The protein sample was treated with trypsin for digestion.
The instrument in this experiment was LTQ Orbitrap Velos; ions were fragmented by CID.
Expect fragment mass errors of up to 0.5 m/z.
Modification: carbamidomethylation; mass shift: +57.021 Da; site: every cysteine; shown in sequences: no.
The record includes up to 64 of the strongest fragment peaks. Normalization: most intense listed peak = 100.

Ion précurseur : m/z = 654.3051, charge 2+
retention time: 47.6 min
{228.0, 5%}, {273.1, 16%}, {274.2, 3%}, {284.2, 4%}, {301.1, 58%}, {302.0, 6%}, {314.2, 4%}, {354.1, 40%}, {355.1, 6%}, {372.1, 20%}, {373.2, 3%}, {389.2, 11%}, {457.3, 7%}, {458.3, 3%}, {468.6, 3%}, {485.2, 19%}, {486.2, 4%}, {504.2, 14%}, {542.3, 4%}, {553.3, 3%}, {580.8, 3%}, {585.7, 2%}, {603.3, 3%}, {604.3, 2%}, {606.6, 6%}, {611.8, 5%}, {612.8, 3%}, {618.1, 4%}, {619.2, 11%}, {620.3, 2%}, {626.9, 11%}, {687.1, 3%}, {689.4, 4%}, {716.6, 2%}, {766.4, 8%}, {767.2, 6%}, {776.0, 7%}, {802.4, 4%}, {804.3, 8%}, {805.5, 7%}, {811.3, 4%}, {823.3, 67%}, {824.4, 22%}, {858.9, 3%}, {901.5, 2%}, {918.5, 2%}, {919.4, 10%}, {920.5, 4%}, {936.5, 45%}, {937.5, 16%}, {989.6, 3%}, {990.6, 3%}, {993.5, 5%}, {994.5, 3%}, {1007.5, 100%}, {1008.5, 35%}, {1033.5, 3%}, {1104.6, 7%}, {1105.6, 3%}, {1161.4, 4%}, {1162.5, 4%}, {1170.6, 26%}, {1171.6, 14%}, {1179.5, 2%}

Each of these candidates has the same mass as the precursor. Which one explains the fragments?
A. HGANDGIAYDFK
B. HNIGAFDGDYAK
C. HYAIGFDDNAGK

Chosen: C (HYAIGFDDNAGK). Matched b and y ion counts: 4 for A, 5 for B and 21 for C.

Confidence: almost certain, 99%
Ion assignments:
ion	m/z
a2+	273.1
b2+	301.1
b3-H2O+	354.1
b3+	372.1
b3+ M+1	373.2
y4+	389.2
a4+	457.3
b4+	485.2
y5+	504.2
b5+	542.3
y6+	619.2
y6+ M+1	620.3
b6+	689.4
y7+	766.4
b7+	804.3
y8+	823.3
y8+ M+1	824.4
b8+ or y9-NH3+	919.4
y9+	936.5
y9+ M+1	937.5
y10+	1007.5
y10+ M+1	1008.5
b9+	1033.5
b10+	1104.6
b10+ M+1	1105.6
b11+	1161.4
b11+ M+1	1162.5
y11+	1170.6
y11+ M+1	1171.6